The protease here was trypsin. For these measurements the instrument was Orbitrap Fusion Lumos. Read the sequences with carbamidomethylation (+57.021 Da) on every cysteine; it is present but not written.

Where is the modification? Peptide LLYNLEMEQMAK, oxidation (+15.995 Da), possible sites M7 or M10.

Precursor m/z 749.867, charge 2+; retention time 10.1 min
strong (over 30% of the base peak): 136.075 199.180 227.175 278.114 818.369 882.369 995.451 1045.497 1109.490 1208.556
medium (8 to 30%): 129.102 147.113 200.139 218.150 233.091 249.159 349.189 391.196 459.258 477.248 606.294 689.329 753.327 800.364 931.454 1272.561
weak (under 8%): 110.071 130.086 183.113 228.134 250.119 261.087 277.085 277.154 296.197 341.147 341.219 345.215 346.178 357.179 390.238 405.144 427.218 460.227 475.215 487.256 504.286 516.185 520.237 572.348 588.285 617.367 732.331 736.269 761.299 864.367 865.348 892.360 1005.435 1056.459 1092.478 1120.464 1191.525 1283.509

Evidence: y3 at 349.189, y4 at 477.248 and y5 at 606.294. Fits M7. Does not fit M10. M7 is the site: LLYNLEM[+15.9949]EQMAK.

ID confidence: 99%
Fragment annotation:
129.102  y1-18
130.086  y1-17
136.075  immonium Y
147.113  y1
199.180  a2
200.139  y2-18
218.150  y2
227.175  b2
228.134  internal NL
249.159  internal LY-28
250.119  internal YN-28
277.085  internal EM[+15.9949]
277.154  internal LY
278.114  internal YN
349.189  y3
357.179  internal NLE
390.238  b3
391.196  internal LYN
405.144  internal M[+15.9949]EQ
460.227  y4-17
477.248  y4
487.256  b4-17
504.286  b4
520.237  internal YNLE
588.285  y5-18
606.294  y5
617.367  b5
689.329  y6-64
753.327  y6
818.369  y7-64
864.367  y7-18
865.348  y7-17
882.369  y7
931.454  y8-64
995.451  y8
1045.497  y9-64
1092.478  y9-17
1109.490  y9
1208.556  y10-64
1272.561  y10